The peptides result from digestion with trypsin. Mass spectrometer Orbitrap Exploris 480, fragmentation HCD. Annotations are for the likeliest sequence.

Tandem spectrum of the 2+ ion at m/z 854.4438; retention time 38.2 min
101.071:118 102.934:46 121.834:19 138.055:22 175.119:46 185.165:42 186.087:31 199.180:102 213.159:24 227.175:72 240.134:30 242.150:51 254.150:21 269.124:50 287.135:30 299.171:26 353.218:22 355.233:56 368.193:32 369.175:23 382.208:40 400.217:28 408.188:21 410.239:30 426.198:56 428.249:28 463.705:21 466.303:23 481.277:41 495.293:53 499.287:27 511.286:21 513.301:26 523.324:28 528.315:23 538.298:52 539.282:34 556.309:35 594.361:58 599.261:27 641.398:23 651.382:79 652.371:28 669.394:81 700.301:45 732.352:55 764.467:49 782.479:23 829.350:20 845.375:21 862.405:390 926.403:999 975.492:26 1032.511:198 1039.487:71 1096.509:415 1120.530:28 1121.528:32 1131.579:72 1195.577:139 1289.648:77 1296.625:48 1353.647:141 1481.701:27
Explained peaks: {"175.119": "y1", "599.261": "y5", "700.301": "y6", "829.350": "y7", "926.403": "y8", "463.705": "y8 2+", "1039.487": "y9", "1096.509": "y10", "1195.577": "y11", "1296.625": "y12", "1353.647": "y13", "1481.701": "y14", "227.175": "b2", "355.233": "b3", "513.301": "b5", "669.394": "b7", "782.479": "b8", "862.405": "y8-CH4SO", "975.492": "y9-CH4SO", "1032.511": "y10-CH4SO", "1131.579": "y11-CH4SO", "1289.648": "y13-CH4SO", "732.352": "y14-H2O 2+", "495.293": "b5-H2O", "594.361": "b6-H2O", "651.382": "b7-H2O", "652.371": "b7-NH3", "764.467": "b8-H2O", "199.180": "a2", "641.398": "a7", "186.087": "int QG", "242.150": "int LQ", "269.124": "int QGT-H2O", "287.135": "int QGT", "299.171": "int LQG", "400.217": "int LQGT", "101.071": "immonium Q"}
Peptide call: ILQGTVGIPETGGM[Oxidation]YR (99%)
Chemical formula: C74H122N20O24S; Measured neutral mass: 1706.873 Da; Order not fixed by the main ion series: G12-Y15